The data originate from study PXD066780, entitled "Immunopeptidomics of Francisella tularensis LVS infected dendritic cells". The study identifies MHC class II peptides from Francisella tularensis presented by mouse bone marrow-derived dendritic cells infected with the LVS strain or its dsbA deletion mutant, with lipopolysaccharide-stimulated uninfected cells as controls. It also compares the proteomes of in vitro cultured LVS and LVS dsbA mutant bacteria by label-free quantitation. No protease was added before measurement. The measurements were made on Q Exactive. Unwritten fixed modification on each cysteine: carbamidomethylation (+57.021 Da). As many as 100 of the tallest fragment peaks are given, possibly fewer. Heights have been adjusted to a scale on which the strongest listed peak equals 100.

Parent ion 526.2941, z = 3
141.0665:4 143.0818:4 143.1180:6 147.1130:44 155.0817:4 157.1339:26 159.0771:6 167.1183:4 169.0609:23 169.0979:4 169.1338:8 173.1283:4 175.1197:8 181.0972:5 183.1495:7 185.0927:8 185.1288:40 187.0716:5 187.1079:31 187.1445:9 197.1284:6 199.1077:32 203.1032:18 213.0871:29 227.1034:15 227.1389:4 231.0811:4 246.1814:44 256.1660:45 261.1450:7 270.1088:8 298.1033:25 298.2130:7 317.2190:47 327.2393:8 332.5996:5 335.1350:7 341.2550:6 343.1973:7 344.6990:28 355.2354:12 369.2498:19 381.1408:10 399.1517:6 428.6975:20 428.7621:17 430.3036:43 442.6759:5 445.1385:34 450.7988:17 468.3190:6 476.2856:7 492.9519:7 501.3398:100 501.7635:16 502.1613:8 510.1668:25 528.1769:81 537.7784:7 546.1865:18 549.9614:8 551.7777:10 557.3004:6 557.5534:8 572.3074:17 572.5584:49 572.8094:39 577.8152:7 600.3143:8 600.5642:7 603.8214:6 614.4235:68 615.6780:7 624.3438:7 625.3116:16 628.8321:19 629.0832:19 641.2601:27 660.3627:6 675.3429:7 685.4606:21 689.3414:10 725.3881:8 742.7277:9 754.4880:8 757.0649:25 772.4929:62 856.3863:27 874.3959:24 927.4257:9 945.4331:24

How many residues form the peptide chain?
15 amino acid residues.

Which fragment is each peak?
501.34 = y5, 614.42 = y6, 772.49 = y8, 317.22 = y3, 256.17 = internal ALA, 147.11 = y1, 246.18 = y2, 430.30 = y4, 445.14 = b4-H2O, 298.10 = b3-H2O, 874.40 = b8-H2O, 945.43 = b9-H2O, 169.06 = b2-H2O, 685.46 = y7, 369.25 = internal ALAL, 546.19 = b5-H2O, 450.80 = y9 2+, 355.24 = internal ALAV, 754.49 = y8-H2O, 343.20 = internal SALA, 298.21 = internal LAL, 399.15 = b4-CH4SO, 159.08 = a2, 187.07 = b2

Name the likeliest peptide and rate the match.
- EGEM[Oxidation]TLKSALALAVK: confident

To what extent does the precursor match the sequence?
Theoretical m/z = 526.2920, thus error = +4.0 ppm.

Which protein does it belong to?
Proteasome subunit alpha type-4 (Psma4, Q9R1P0, Mus musculus), residues 181 to 195.

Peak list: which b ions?
b2.